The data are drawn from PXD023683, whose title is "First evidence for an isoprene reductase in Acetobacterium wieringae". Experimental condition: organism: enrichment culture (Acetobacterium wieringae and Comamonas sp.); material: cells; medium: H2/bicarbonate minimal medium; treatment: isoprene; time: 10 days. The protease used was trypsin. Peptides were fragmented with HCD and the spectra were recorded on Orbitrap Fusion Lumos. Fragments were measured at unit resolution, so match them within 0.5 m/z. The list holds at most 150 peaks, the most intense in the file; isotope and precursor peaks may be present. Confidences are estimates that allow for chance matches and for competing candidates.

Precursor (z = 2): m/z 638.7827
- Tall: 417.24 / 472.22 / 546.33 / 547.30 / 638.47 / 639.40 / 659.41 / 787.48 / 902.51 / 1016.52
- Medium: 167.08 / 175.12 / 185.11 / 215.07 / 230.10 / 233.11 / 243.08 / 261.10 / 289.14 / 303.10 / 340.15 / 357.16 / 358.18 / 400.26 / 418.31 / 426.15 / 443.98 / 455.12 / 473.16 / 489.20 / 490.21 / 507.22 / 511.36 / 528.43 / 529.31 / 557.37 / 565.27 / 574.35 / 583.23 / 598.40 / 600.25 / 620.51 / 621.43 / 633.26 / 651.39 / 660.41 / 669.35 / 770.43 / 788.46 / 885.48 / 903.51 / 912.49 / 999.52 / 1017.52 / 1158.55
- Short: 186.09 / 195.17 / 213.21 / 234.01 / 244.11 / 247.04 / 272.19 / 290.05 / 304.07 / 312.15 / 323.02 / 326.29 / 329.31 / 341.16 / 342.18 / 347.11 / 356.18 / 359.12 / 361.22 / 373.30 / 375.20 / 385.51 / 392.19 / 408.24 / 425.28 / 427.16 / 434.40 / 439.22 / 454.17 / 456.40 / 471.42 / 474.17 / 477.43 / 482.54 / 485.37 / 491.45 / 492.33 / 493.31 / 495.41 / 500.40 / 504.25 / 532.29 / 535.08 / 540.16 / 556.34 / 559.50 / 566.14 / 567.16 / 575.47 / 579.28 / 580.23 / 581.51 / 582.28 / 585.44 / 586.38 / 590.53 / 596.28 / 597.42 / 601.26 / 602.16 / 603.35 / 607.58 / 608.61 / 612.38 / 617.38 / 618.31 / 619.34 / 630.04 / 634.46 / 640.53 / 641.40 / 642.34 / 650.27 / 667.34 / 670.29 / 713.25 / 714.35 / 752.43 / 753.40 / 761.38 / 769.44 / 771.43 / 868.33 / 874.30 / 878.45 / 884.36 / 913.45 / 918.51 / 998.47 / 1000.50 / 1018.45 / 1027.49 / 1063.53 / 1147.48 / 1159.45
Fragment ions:
175.12: y1
233.11: a2
243.08: b2-H2O
261.10: b2
272.19: y2-NH3
289.14: y2
357.16: b3-H2O
375.20: b3
400.26: y3-NH3
417.24: y3
418.31: y3+i
472.22: b4-H2O
490.21: b4
546.33: y4
547.30: y4+i
600.25: b5-H2O
618.31: b5
641.40: y5-H2O
659.41: y5
660.41: y5+i
769.44: y6-H2O
770.43: y6-NH3
771.43: y6-NH3+i
787.48: y6
788.46: y6+i
885.48: y7-NH3
902.51: y7
903.51: y7+i
998.47: y8-H2O
999.52: y8-NH3
1000.50: y8-NH3+i
1016.52: y8
1017.52: y8+i
Peptide matches: {"EMNDQIEQNR": "firm, 99%"}
PTMs: none
Molecular formula: C49H81N17O21S
Monoisotopic mass: 1275.5514 Da
Stretches of unproven order: E1-M2